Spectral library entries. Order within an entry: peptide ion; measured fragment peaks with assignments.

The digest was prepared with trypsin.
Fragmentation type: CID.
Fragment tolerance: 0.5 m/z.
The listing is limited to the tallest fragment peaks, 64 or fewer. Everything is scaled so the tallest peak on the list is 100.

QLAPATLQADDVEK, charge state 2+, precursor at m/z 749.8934
242.3 7 b2
295.3 7 b3-H2O
296.2 4
313.3 14 b3
317.2 11
375.3 4 y3
383.3 6
385.3 4
402.3 10
412.3 3
430.2 26
431.3 4
450.4 4
464.3 4 b5-NH3
482.2 6
490.3 12 y4
498.2 10
499.2 9
511.3 4
515.3 19
516.3 4
517.2 4
519.3 4
525.3 3
526.2 19
543.3 70
544.3 13
547.3 8
565.3 6 b6-NH3
582.3 4 b6
584.9 34 y11-H2O 2+
594.0 100 y11 2+
595.4 6
602.4 6
605.3 10 y5
611.7 4
612.4 11
613.3 9
620.4 9 y12-H2O 2+
625.6 4
659.4 3
660.4 9
668.6 4
676.3 12 y6
786.4 4 y7-H2O
787.4 9 y7-NH3
804.3 26 y7
805.5 11
917.5 25 y8
918.5 6 y8 M+1
991.5 8 b10-H2O
1010.6 4
1018.5 24 y9
1019.5 6 y9 M+1
1089.5 8 y10
1106.6 6 b11-H2O
1111.6 4
1112.5 4
1186.6 90 y11
1187.6 31 y11 M+1
1205.6 5 b12-H2O
1257.6 29 y12
1258.7 10 y12 M+1
1334.7 5 b13-H2O
Assignment confidence: very strong, 99%

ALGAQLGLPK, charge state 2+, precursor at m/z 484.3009
157.1 10 a2
183.1 1
185.1 12 b2
201.1 11
226.2 5 y2-H2O
229.1 12
242.1 6 b3
243.2 2
244.2 27 y2
245.2 2
260.2 3
283.3 2
285.2 3 a4
310.3 2
313.2 4 b4
328.2 8 y6 2+
352.5 1
353.3 3
357.3 7 y3
358.4 2 y3 M+1
392.3 8 y8 2+
393.0 3
396.3 2 y4-H2O
509.3 1
512.2 12
527.3 14 y5
528.3 2 y5 M+1
537.3 2
540.1 3
554.2 6 b6
555.3 2 b6 M+1
559.2 3
575.3 2
576.3 2
577.3 1
594.3 2 b7-NH3
604.0 1
611.3 7 b7
612.3 3 b7 M+1
617.3 2
623.3 1
636.3 1
638.4 2
641.2 36
642.1 2
655.4 21 y6
656.4 6 y6 M+1
674.4 2
676.4 2
679.5 2
688.4 2
689.4 3
696.4 2
706.4 13 b8-H2O
707.4 9
708.4 2
724.4 26 b8
725.4 7 b8 M+1
726.5 6
727.5 2
740.3 33
766.5 1
783.5 100 y8
784.5 31 y8 M+1
Assignment confidence: very strong, 99%

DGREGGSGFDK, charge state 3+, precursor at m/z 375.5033
120.1 13 immonium F
129.1 8 y1-H2O
130.1 10 y1-NH3
145.1 8 a2
147.2 17 y1
205.1 11
214.2 8
226.1 15
229.5 7
233.8 17 y4 2+
244.2 6 y2-H2O
245.3 9
247.6 6
249.0 16
283.3 7
286.8 11 b6 2+
288.3 9
289.4 12
292.5 6
294.3 12
295.2 10
296.9 70 y6-H2O 2+
298.1 13
298.8 14
388.3 6
389.4 6
391.4 6
400.3 26
409.3 79 y3
410.3 12 y3 M+1
414.3 9
418.3 6
423.3 9
427.4 8
440.3 7 b4-H2O
458.4 25
462.6 7
466.3 100 y4
467.5 36
468.3 11
471.8 17
476.7 17 y9 2+
477.3 10
479.3 7
480.8 34 b10-H2O 2+
487.5 18
489.6 15
490.4 8
496.5 40 y10-H2O 2+
497.3 13
501.4 29
505.4 28 y10 2+
510.4 17
515.3 21 b5
527.3 9
536.2 8
537.0 8
545.4 14
553.3 20 y5
554.3 15
572.2 23 b6
592.3 8 y6-H2O
610.4 9 y6
649.3 6 y7-H2O
Assignment confidence: very strong, 99%

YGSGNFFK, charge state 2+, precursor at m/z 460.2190
136.1 21
147.1 8 y1
148.1 6
193.1 10 a2
221.1 38 b2
222.0 3
233.1 5
241.1 8
242.2 6
261.2 2
294.2 15 y2
308.2 7 b3
318.2 3
319.3 3
322.9 4
332.8 9
369.8 10 y7-H2O 2+
371.1 2
372.2 2
375.3 3
380.8 3
441.3 7 y3
494.4 3
504.3 2
531.5 4
532.3 2
538.3 4 y4-NH3
555.3 8 y4
558.4 7
559.6 4
561.4 2
563.1 2
568.0 55
568.9 16
575.4 5
581.3 3
591.1 9
592.3 4
608.2 4 b6-H2O
609.2 5 b6-NH3
610.3 2 b6-NH3 M+1
612.3 29 y5
613.3 10 y5 M+1
623.5 7
632.0 8
632.9 3
660.3 7
677.3 3
681.3 21 y6-H2O
682.4 7
688.4 6
699.4 100 y6
700.5 32 y6 M+1
720.4 2
721.4 8
722.4 2
738.4 36
739.4 15
755.4 11 b7-H2O
756.4 69 y7
757.4 24 y7 M+1
773.4 4 b7
774.4 2 b7 M+1
805.4 6
Assignment confidence: very strong, 99%